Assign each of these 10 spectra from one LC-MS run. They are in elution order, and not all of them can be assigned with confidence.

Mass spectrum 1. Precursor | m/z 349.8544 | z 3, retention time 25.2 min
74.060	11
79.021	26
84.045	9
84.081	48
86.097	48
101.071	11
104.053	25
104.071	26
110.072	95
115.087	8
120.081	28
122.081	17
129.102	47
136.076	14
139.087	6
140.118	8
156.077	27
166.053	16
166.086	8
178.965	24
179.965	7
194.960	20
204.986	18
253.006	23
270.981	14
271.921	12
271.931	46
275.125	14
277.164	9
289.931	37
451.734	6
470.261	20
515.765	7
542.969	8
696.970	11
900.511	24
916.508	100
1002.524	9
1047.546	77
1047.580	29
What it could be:
1. GARDRVRSM (60%)
Precursor neutral mass: 1046.541 Da
Labelled peaks: 101.071 is a2; 104.053 is Imm-M; 451.734 is y7-17(2+); 1047.546 is precursor

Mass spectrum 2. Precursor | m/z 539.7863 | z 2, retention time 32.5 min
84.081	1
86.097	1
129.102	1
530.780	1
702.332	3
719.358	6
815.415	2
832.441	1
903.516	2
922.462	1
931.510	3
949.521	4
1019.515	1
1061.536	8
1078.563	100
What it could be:
1. RAYGRDIVE (90%)
Molecular formula: C46H75N15O15; Calculated monoisotopic mass: 1077.5567 Da; Precursor error: +1.2 ppm; Precursor neutral mass: 1077.558 Da
Labelled peaks: 86.097 is Imm-L/I; 530.780 is precursor-18(2+); 702.332 is b6-17; 719.358 is b6; 815.415 is b7-17; 832.441 is b7; 903.516 is a8; 922.462 is y8; 931.510 is b8; 1078.563 is precursor

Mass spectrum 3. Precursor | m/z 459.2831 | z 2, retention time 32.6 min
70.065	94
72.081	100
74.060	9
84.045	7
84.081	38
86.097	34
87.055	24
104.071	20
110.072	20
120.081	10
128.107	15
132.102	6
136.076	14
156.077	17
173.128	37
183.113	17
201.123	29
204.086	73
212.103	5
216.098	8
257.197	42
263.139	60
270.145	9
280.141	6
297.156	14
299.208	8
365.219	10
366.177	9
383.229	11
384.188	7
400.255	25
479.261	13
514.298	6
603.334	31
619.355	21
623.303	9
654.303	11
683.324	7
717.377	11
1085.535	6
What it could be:
1. KAVPPGLVH (40%)
Precursor neutral mass: 916.552 Da
Labelled peaks: 70.065 is Imm-P; 72.081 is Imm-V; 84.081 is Imm-K-17; 86.097 is Imm-L/I; 110.072 is Imm-H; 156.077 is y1; 183.113 is b2-17; 299.208 is b3; 365.219 is int. AVPP; 619.355 is y6

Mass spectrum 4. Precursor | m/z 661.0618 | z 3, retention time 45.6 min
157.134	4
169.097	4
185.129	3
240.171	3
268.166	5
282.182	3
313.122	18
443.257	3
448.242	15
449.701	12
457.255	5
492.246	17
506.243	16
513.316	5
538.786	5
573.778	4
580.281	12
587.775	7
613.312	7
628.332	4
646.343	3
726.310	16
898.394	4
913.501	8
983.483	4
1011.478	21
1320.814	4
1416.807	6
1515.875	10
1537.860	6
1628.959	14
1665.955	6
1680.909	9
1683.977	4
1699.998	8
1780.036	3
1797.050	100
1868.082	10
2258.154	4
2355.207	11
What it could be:
1. IAPALVSKKLNVTEQEKI (90%)
Molecular formula: C89H157N23O27; Calculated monoisotopic mass: 1980.1619 Da; Precursor error: +0.8 ppm; Precursor neutral mass: 1980.164 Da
Labelled peaks: 157.134 is a2; 169.097 is int. AP; 185.129 is b2; 282.182 is b3; 628.332 is y5-18; 646.343 is y5; 1416.807 is y12; 1515.875 is y13; 1628.959 is y14; 1699.998 is y15; 1780.036 is y16-17; 1797.050 is y16; 1868.082 is y17

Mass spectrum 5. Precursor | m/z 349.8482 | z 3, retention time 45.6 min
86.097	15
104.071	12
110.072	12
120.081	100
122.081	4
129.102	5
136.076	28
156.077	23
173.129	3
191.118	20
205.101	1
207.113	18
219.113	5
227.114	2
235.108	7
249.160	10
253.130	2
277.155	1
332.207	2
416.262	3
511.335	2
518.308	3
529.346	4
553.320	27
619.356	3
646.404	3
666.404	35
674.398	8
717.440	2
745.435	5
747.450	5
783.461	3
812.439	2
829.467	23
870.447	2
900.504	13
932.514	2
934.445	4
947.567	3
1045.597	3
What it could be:
1. LAM[Oxidation]DKVAHF (35%)
2. KNEDDVKSL (5%)
The evidence is split between these peptides.
Precursor neutral mass: 1046.523 Da
Labelled peaks under the best match: 86.097 is Imm-L/I; 110.072 is Imm-H; 120.081 is Imm-F; 870.447 is y8-64; 934.445 is y8

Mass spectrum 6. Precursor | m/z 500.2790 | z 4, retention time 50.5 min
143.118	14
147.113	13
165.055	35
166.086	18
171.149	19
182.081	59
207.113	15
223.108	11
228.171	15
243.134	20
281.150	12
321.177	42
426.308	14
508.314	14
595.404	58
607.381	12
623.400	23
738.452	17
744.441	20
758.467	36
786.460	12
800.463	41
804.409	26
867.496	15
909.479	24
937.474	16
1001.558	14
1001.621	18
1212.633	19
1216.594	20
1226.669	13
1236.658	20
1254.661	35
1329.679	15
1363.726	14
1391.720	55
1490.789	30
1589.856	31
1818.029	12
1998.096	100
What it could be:
1. APRKGIYSFSFHVVKVY (99%)
Molecular formula: C97H144N24O22; Calculated monoisotopic mass: 1997.0887 Da; Precursor error: -0.9 ppm; Precursor neutral mass: 1997.087 Da
Labelled peaks: 182.081 is y1; 281.150 is y2; 426.308 is int. VVKV; 508.314 is y4; 595.404 is a6; 607.381 is y5; 623.400 is b6; 744.441 is y6; 758.467 is a7; 786.460 is b7; 1212.633 is y10; 1226.669 is a11; 1236.658 is b11-18; 1254.661 is b11; 1363.726 is a12; 1391.720 is b12; 1490.789 is b13; 1589.856 is b14; 1998.096 is precursor

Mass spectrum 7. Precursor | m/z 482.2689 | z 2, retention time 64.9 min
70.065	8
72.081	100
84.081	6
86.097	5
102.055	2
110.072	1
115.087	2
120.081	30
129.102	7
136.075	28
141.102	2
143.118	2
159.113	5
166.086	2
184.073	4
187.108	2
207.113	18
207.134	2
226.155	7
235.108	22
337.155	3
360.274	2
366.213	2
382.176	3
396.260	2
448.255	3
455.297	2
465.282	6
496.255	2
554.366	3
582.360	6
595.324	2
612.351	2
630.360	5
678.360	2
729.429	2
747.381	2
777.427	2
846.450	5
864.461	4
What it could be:
1. VSFKPAVCL (95%)
Molecular formula: C45H74N10O11S; Calculated monoisotopic mass: 962.5259 Da; Precursor error: -2.8 ppm; Precursor neutral mass: 962.523 Da
Labelled peaks: 70.065 is Imm-P; 72.081 is Imm-V; 84.081 is Imm-K-17; 86.097 is Imm-L/I; 120.081 is Imm-F; 159.113 is a2; 187.108 is b2; 226.155 is int. KP; 235.108 is y2; 396.260 is int. KPAV; 612.351 is b6-18; 630.360 is b6; 729.429 is b7; 777.427 is y7; 846.450 is y8-18; 864.461 is y8

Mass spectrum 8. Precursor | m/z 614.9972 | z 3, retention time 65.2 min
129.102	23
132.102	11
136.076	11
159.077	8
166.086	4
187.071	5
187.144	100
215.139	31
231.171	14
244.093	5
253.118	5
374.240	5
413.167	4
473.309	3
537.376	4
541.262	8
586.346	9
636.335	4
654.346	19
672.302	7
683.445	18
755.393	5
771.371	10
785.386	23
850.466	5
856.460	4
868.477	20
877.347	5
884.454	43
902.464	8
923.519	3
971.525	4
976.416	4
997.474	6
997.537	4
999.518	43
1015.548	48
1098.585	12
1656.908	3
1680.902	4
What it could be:
1. DAGLEVHQFYPLVKVQ (90%)
Molecular formula: C86H131N21O24; Calculated monoisotopic mass: 1841.9676 Da; Precursor error: +1.2 ppm; Precursor neutral mass: 1841.970 Da
Labelled peaks: 136.076 is Imm-Y; 159.077 is a2; 187.071 is b2; 244.093 is b3; 374.240 is y3; 473.309 is y4; 683.445 is y6; 997.474 is b9; 1656.908 is y14

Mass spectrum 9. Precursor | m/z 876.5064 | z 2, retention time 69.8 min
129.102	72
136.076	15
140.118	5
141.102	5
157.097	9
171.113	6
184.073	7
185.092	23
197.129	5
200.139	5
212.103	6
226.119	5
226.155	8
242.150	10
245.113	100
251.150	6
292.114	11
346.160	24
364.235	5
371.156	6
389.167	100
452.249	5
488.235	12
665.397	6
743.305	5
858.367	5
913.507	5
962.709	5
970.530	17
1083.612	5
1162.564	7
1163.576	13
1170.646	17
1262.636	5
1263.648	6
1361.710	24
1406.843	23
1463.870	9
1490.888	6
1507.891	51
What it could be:
1. GAIQLVSLGGRQLLTPE (90%)
Molecular formula: C77H134N22O24; Calculated monoisotopic mass: 1750.9941 Da; Precursor error: +2.3 ppm; Precursor neutral mass: 1750.998 Da
Labelled peaks: 242.150 is b3; 245.113 is y2; 346.160 is y3; 913.507 is y8; 970.530 is y9; 1083.612 is y10; 1170.646 is y11; 1406.843 is b14; 1507.891 is b15

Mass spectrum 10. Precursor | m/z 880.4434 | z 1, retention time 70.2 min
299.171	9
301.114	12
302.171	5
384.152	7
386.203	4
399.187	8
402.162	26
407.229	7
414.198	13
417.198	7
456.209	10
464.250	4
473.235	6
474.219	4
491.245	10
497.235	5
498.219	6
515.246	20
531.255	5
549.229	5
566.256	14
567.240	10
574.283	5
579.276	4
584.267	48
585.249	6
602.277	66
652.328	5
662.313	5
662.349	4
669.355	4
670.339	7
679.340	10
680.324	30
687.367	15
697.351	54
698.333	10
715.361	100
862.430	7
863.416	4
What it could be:
1. SITDGQIF (99%)
Molecular formula: C39H61N9O14; Calculated monoisotopic mass: 879.4338 Da; Precursor error: +2.6 ppm; Precursor neutral mass: 879.436 Da
Labelled peaks: 299.171 is int. GQI; 301.114 is int. DGQ; 302.171 is b3; 399.187 is b4-18; 402.162 is int. TDGQ; 407.229 is y3; 414.198 is int. DGQI; 417.198 is b4; 456.209 is b5-18; 464.250 is y4; 474.219 is b5; 574.283 is a6; 579.276 is y5; 584.267 is b6-18; 585.249 is b6-17; 602.277 is b6; 662.313 is y6-18; 680.324 is y6; 687.367 is a7; 697.351 is b7-18; 698.333 is b7-17; 715.361 is b7; 862.430 is precursor-18; 863.416 is precursor-17

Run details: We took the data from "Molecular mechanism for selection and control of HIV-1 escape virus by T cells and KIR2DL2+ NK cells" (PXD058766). The study covers Homo sapiens and Human immunodeficiency virus 1. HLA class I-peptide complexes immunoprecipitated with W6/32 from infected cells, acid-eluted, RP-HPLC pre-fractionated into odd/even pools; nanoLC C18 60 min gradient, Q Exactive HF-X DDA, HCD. Conditions of this sample: strain: CD4.221-C*12:02; material: B lymphoblastoid cells; treatment: HIV-1 NL4-3 PolV472A infection; genotype: virus Pol V472A mutant; time: 3 days post infection; extract: HLA class I peptides (W6/32 immunoprecipitation); fraction: even fraction pool. Protease digestion: not performed.